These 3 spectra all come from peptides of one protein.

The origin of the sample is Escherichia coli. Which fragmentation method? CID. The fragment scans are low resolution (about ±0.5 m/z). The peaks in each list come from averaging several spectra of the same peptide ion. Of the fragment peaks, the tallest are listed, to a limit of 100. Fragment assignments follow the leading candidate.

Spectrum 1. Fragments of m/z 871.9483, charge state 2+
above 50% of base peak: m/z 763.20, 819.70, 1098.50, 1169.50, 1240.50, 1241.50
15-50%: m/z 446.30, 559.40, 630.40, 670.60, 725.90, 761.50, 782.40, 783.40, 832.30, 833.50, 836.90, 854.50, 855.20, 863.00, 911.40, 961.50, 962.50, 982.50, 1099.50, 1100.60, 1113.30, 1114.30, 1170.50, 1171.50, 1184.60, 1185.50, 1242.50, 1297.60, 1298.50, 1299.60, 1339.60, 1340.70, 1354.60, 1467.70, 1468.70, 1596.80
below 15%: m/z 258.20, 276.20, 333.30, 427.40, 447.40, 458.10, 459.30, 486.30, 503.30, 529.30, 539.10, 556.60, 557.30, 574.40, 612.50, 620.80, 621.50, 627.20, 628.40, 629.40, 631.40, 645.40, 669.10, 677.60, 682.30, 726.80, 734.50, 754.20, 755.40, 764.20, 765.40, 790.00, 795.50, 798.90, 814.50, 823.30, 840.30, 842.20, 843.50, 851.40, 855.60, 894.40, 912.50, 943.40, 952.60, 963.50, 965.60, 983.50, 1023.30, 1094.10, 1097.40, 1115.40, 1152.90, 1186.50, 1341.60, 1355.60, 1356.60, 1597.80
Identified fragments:
y4	446.30
y5	559.40
y6	630.40
y7	761.50
y8	832.30
y9	961.50
y10	1098.50
y11	1169.50
y12	1240.50
y12 2+	620.80
y13	1339.60
y13 2+	670.60
y14	1467.70
y15 2+	763.20
y16 2+	836.90
b5	503.30
b6	574.40
b7	645.40
b8	782.40
b9	911.40
b10	982.50
b11	1113.30
b12	1184.60
b13	1297.60
b14	1354.60
b16	1596.80
y8-H2O	814.50
y9-H2O	943.40
b5-NH3	486.30
b7-H2O	627.20
b7-NH3	628.40
b9-NH3	894.40
b10-NH3	965.60
y2 or b3	276.20
b6-NH3 or b11 2+	557.30
y14 2+ or b15 2+	734.50
precursor-H2O 2+	863.00
y4 iso1	447.40
y6 iso1	631.40
b8 iso1	783.40
b9 iso1	912.50
y9 iso1	962.50
b10 iso1	983.50
y10 iso1	1099.50
b11 iso1	1114.30
y11 iso1	1170.50
b12 iso1	1185.50
y12 iso1	1241.50
b13 iso1	1298.50
y13 iso1	1340.70
b14 iso1	1355.60
y14 iso1	1468.70
b16 iso1	1597.80
Peptide call: AFGQVAAHEAMALGIEK
Probability correct: 99%

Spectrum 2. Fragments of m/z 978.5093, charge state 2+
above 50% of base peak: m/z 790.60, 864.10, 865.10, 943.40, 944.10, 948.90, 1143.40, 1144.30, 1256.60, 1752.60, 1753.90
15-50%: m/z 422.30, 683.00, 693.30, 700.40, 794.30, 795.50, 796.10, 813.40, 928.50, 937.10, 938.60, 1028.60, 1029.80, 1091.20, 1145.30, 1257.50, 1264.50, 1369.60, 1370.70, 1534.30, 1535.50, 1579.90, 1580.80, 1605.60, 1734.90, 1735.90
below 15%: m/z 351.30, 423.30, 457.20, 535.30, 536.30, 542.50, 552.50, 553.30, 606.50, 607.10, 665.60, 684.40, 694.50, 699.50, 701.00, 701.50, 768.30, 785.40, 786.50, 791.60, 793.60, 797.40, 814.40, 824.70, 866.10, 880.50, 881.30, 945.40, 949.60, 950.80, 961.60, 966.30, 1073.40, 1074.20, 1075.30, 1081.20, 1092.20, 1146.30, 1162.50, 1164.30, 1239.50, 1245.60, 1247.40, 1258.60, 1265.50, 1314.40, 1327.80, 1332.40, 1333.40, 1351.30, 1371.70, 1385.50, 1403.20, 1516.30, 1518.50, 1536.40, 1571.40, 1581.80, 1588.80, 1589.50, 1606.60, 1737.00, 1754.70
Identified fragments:
y3	351.30
y4	422.30
y5	535.30
y6	606.50
y7	693.30
y8	794.30
y9	865.10
y10	1028.60
y11	1143.40
y12	1256.60
y13	1369.60
y15	1579.90
y15 2+	790.60
y16 2+	864.10
b6	700.40
b7	813.40
b8	928.50
b10	1162.50
b15	1605.60
b16	1752.60
y12-NH3	1239.50
b4-NH3	457.20
b9-H2O	1073.40
b11-H2O	1245.60
b12-H2O	1332.40
b15-NH3	1588.80
b16-H2O	1734.90
a7	785.40
y4 iso1	423.30
b7 iso1	814.40
y9 iso1	866.10
y12 iso1	1257.50
y13 iso1	1370.70
y15 iso1	1580.80
b15 iso1	1606.60
b16-H2O iso1	1735.90
Peptide call: DNFPLLLDYATSAIAFGK
Probability correct: 99%

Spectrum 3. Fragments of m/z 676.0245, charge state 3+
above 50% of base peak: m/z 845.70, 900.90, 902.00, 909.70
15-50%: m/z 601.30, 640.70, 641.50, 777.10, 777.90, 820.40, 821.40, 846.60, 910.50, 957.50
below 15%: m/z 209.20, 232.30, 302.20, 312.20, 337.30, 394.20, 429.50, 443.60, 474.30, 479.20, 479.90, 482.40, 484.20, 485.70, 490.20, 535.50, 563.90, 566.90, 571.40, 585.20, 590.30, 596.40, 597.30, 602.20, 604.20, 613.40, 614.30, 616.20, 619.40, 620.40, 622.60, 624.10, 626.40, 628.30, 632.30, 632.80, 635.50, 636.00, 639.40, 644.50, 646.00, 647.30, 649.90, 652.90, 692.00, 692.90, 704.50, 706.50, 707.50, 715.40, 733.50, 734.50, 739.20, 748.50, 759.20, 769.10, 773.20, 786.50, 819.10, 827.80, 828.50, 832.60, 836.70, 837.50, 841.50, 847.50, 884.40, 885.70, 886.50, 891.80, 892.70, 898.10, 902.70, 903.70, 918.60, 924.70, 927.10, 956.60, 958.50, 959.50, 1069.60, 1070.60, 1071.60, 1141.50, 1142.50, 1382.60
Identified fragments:
y2	232.30
y4	482.40
y5	619.40
y6	706.50
y7	820.40
y8	957.50
y9	1070.60
y10 2+	571.40
y13 2+	692.00
y14 2+	748.50
y15 2+	777.10
y16 2+	845.70
y17 2+	909.70
b2	209.20
b3	337.30
b4	474.30
b6	644.50
b7	715.40
b8	786.50
b8 2+	394.20
b9	885.70
b10	956.60
b11	1069.60
b11 2+	535.50
b14 2+	704.50
b15 2+	773.20
b16 2+	841.50
b17 2+	898.10
y5-H2O	601.30
y16-H2O 2+	836.70
b6-H2O	626.40
b10 2+ or y8 2+	479.20
y5-H2O iso1	602.20
y6 iso1	707.50
y7 iso1	821.40
y8 iso1	958.50
y9 iso1	1071.60
Peptide call: AHQHGIAAVALHNSHHIGR
Probability correct: 99%

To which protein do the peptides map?
Hydroxycarboxylate dehydrogenase B (hcxB, P30178).

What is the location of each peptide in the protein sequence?
AFGQVAAHEAMALGIEK (88-104), AHQHGIAAVALHNSHHIGR (105-123), DNFPLLLDYATSAIAFGK (173-190).

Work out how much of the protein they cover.
Residues covered: 54; residues in the protein: 361; coverage: 15%.